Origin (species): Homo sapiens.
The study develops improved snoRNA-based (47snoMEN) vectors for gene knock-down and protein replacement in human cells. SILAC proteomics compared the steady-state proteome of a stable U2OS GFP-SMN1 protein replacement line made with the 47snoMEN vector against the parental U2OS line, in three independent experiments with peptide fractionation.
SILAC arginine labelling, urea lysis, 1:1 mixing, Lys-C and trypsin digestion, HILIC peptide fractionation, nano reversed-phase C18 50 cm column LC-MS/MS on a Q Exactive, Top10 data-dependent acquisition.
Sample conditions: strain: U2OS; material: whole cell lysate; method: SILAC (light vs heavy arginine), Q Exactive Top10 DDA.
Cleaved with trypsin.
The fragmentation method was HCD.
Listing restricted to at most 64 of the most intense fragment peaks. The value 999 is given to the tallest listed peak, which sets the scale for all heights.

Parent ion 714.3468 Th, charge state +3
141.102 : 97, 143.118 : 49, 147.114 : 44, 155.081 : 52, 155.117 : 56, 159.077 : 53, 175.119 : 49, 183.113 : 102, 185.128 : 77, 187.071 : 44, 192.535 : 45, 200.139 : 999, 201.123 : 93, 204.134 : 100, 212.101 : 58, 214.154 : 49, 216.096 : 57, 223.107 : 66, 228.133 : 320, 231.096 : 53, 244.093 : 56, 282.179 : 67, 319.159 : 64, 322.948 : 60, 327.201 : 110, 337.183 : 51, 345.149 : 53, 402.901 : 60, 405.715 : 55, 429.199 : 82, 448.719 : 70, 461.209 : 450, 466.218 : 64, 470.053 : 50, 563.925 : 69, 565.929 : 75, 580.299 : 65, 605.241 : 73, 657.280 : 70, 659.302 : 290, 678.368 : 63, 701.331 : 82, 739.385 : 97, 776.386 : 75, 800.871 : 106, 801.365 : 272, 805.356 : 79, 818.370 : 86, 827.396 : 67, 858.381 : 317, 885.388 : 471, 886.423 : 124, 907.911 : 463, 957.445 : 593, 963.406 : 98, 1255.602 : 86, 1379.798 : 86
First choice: NIVVDDITEQ(+0.98)KPEPQDDGK
Confidence in the match: 0.99
Also possible: -
Chemical formula: C90H145N23O37
Calculated mass: 2140.0172 Da
Precursor error: +0.7 ppm
Matched intensity: 55%
Protein: Ribosomal biogenesis protein LAS1L (LAS1L, Q9Y4W2)
Location: 216-234
Measured neutral mass: 2140.019 Da
Residues whose order the peaks leave open: N1-I2, D6-K11, P12-E13, P14-D16
Fragment assignments: {"200.139": "a2", "957.445": "y17^2+", "885.388": "y8", "907.911": "y16^2+", "228.133": "b2", "858.381": "y15^2+", "659.302": "y6", "327.201": "b3", "800.871": "y14^2+", "204.134": "y2", "429.199": "int(VVDD)", "319.159": "y3", "216.096": "int(QD-28)", "244.093": "int(QD)", "231.096": "int(TE)", "147.114": "y1"}